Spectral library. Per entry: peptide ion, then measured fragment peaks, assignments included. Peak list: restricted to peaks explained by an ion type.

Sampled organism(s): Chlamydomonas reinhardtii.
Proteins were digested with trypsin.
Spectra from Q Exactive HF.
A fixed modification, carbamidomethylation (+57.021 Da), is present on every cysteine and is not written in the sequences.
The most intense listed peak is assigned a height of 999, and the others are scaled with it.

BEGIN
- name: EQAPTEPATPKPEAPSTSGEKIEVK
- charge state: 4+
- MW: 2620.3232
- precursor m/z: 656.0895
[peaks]
240.098; 169 = b_2-H2O,
246.181; 48 = y_2,
258.108; 51 = b_2,
310.139; 92 = internal-PTE-H2O,
328.148; 68 = internal-PTE,
523.287; 53 = internal-PKPEA,
597.282; 45 = internal-PTEPAT,
802.458; 95 = y_7,
889.491; 172 = y_8,
899.474; 125 = y_17²⁺,
1077.572; 133 = y_10,
1174.633; 535 = y_11,
1246.670; 114 = y_24²⁺,
1471.761; 999 = y_14,
1696.906; 257 = y_16,
1948.060; 159 = y_19-H2O,
1966.048; 916 = y_19,
2196.112; 222 = y_21
END
Confidence: 0.99